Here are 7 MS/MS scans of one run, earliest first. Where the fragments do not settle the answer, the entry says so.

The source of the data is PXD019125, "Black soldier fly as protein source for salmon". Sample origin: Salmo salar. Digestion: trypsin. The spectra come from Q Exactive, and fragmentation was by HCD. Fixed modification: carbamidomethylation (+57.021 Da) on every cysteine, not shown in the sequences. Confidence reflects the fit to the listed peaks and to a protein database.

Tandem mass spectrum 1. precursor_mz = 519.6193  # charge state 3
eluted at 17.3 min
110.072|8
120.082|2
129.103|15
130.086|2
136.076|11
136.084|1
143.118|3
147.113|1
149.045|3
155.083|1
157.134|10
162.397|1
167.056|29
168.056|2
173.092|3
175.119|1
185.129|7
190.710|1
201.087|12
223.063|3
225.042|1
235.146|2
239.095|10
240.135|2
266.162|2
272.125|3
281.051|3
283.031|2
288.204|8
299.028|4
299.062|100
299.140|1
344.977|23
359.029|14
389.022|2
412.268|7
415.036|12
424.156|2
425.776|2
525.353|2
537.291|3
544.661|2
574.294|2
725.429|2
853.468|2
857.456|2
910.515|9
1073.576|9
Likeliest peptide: LAEAVYGQAEIHKK, firm
Mods: none | Formula: C70H113N19O21 | Mass error: +0.1 ppm | Intensity explained: 26% | Cleavages seen: 7 of 13 | Residues whose order the peaks leave open: L1-A2, E3-V5, G7-Q8, A9-E10, H12-K13
Annotated peaks: 110.07 [immonium H] | 129.10 [y1-H2O] | 130.09 [y1-NH3] | 136.08 [immonium Y] | 147.11 [y1] | 157.13 [a2] | 185.13 [b2] | 272.13 [internal-AEA] | 412.27 [y3] | 525.35 [y4] | 537.29 [y9(2+)] | 725.43 [y6] | 910.52 [y8] | 1073.58 [y9]

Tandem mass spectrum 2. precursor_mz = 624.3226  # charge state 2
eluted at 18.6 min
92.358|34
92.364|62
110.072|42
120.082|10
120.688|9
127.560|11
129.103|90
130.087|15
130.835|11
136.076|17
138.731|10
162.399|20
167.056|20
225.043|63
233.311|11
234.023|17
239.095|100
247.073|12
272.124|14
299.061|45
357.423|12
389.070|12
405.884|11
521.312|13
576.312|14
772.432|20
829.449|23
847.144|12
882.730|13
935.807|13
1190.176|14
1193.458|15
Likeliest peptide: VGDFGPVSGREK, good
Mods: none | Formula: C54H86N16O18 | Mass error: +0.0 ppm | Intensity explained: 24% | Cleavages seen: 4 of 11 | Residues whose order the peaks leave open: V1-D3, P6-V7, S8-K12
Annotated peaks: 120.08 [immonium F] | 129.10 [a2] | 130.09 [y1-NH3] | 272.12 [b3] | 576.31 [y5] | 772.43 [y7] | 829.45 [y8]

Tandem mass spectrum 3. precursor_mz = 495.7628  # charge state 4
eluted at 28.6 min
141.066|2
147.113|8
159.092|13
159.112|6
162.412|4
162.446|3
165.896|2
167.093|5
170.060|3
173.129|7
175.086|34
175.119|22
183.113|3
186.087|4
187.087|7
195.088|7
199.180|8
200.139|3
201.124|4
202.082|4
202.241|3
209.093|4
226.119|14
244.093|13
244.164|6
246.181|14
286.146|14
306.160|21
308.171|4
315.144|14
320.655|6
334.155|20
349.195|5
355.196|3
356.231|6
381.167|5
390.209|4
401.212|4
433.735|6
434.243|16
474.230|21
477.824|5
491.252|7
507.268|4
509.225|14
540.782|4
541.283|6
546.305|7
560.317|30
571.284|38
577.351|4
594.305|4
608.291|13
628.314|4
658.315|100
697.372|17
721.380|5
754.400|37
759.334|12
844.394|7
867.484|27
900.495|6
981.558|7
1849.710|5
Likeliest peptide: LSNKANEDQLLGHWQVK, good
Mods: none | Formula: C87H138N26O27 | Mass error: -0.2 ppm | Intensity explained: 35% | Cleavages seen: 7 of 16 | Residues whose order the peaks leave open: L1-S2, N3-L10, W14-Q15
Annotated peaks: 147.11 [y1] | 159.09 [immonium W] | 173.13 [a2] | 183.11 [b2-H2O] | 201.12 [b2] | 246.18 [y2] | 306.16 [b6-NH3(2+)] | 308.17 [internal-LGH] | 349.20 [y5(2+)] | 356.23 [y3-H2O] | 381.17 [internal-GHW] | 401.21 [internal-SNKA] | 434.24 [y7(2+)] | 491.25 [p-H2O(4+)] | 509.23 [internal-GHWQ] | 546.31 [y9-NH3(2+)] | 560.32 [y4] | 697.37 [y5] | 754.40 [y6] | 867.48 [y7]

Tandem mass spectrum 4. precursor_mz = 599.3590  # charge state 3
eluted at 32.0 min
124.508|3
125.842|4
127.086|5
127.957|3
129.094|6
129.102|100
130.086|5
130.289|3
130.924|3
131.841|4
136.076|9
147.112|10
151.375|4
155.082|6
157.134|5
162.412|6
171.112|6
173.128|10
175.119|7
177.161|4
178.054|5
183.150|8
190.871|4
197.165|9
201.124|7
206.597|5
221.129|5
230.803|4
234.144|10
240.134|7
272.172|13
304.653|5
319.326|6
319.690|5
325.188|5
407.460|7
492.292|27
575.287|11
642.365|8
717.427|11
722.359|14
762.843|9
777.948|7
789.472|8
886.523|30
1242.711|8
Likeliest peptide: KLGITPLNELKQNLSK, tentative; KLGITPLNELKQNISK, tentative
Mass alone cannot separate the I and L versions.
Annotated peaks for the first candidate: 129.10 [y1-H2O] | 130.09 [y1-NH3] | 147.11 [y1] | 234.14 [y2] | 642.37 [y11(2+)] | 717.43 [y6] | 777.95 [y14(2+)]

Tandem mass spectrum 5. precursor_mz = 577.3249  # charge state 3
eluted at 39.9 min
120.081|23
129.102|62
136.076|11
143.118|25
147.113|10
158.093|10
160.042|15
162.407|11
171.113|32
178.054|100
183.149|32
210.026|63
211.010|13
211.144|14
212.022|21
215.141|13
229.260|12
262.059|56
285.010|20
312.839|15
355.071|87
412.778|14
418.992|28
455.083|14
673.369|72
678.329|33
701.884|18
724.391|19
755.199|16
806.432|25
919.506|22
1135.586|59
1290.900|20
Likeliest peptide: LGITPLSELKQNFNR, good
Mods: none | Formula: C77H128N22O23 | Mass error: +0.3 ppm | Intensity explained: 31% | Cleavages seen: 6 of 14 | Residues whose order the peaks leave open: L1-G2, I3-T4, P5-L6, S7-E8, Q11-R15
Annotated peaks: 120.08 [immonium F] | 143.12 [a2] | 158.09 [y1-NH3] | 171.11 [b2] | 673.37 [y11(2+)] | 678.33 [y5] | 806.43 [y6] | 919.51 [y7] | 1135.59 [y9]

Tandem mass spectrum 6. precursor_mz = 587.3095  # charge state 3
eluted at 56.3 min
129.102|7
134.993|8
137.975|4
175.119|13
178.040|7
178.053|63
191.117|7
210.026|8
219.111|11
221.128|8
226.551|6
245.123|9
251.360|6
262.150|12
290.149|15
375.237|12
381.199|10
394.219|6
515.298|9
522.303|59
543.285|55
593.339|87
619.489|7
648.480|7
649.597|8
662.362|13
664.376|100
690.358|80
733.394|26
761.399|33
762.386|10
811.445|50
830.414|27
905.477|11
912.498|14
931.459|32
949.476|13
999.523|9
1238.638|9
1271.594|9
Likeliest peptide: DRTVAFASTFAAFLSR, firm
Mods: none | Formula: C80H122N22O23 | Mass error: +0.8 ppm | Intensity explained: 78% | Cleavages seen: 11 of 15 | Residues whose order the peaks leave open: D1-A5
Annotated peaks: 175.12 [y1] | 191.12 [internal-AF-CO] | 219.11 [internal-AF] | 245.12 [y2-NH3] | 262.15 [y2] | 290.15 [internal-AFA] | 375.24 [y3] | 381.20 [b7(2+)] | 522.30 [y4] | 543.29 [b5] | 593.34 [y5] | 662.36 [a6] | 664.38 [y6] | 690.36 [b6] | 733.39 [a7] | 761.40 [b7] | 811.45 [y7] | 830.41 [b8-H2O] | 912.50 [y8] | 931.46 [b9-H2O] | 949.48 [b9] | 999.52 [y9]

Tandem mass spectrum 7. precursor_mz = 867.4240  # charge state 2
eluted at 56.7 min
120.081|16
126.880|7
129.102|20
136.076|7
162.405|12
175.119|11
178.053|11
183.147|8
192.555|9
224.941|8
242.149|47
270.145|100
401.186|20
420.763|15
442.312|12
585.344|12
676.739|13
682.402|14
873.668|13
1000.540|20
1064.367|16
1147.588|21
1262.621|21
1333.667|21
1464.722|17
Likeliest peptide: [Acetyl]-AGVMADFGNFTHAVVR, good
Mods: acetylation on the N-terminus | Formula: C77H116N22O22S | Mass error: -1.2 ppm | Intensity explained: 65% | Cleavages seen: 7 of 15 | Residues whose order the peaks leave open: A1-V3, G8-F10, T11-V15
Annotated peaks: 120.08 [immonium F] | 175.12 [y1] | 242.15 [a3] | 270.15 [b3] | 401.19 [b4] | 682.40 [y6] | 1000.54 [y9] | 1147.59 [y10] | 1262.62 [y11] | 1333.67 [y12] | 1464.72 [y13]